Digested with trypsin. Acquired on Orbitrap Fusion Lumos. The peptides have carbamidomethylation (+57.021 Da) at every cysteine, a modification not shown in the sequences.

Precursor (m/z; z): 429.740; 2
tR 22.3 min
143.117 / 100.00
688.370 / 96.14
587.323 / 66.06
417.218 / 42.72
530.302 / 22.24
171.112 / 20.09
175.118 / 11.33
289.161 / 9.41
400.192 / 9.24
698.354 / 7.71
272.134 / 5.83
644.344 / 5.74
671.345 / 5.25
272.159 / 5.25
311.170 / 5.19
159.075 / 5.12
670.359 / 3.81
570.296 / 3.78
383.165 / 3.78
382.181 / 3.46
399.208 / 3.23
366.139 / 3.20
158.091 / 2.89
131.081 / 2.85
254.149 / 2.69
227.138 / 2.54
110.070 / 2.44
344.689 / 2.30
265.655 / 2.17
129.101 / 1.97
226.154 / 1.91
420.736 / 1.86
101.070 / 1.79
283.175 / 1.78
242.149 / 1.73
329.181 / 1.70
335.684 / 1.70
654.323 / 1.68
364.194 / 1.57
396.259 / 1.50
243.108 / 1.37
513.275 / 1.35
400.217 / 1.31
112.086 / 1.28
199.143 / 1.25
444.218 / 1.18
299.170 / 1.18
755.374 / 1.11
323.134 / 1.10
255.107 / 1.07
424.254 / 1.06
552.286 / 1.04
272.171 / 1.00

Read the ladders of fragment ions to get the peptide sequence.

Charge 2+ and m/z 429.740 put the neutral mass of the precursor at 857.465 Da.

y-ion series, C-terminus onward, starting at 19.018 (water plus a proton):
y1 175.118: +156.100 = R
y2 289.161: +114.043 = N
y3 417.218: +128.057 = Q
y4 530.302: +113.084 = L/I
y5 587.323: +57.021 = G
y6 688.370: +101.047 = T
End of the y ladder to MH+: 170.10 = a gap that may be A + V, or G + L/I (this step gives no order)

b series (read from the N-terminus; start 1.007, a proton):
b2 171.112: +170.105 = a gap that may be A + V, or G + L/I (this step gives no order)
b3 272.159: +101.047 = T
b4 329.181: +57.022 = G

Putting the steps together: <170.105>TGLQNR. This is not a full sequence. Each L may be isoleucine.

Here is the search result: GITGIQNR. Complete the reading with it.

170.105 = GI (calculated 170.106)
The peptide's calculated mass is 857.472 Da.

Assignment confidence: 99%
Ion assignments:
imm. Q 101.070
imm. R-17 112.086
internal TG-28 131.081
a2 143.117
y1-17 158.091
internal TG 159.075
b2 171.112
y1 175.118
internal IQ 242.149
internal QN 243.108
b3-18 254.149
y4^2 265.655
y2-17 272.134
b3 272.159
y2 289.161
internal GIQ 299.170
b4-18 311.170
b4 329.181
y6-18^2 335.684
y6^2 344.689
y3-18 399.208
y3-17 400.192
internal TGIQ 400.217
y3 417.218
prec-18^2 420.736
b5-18 424.254
y4-17 513.275
y4 530.302
y5-17 570.296
y5 587.323
y6-18 670.359
y6-17 671.345
y6 688.370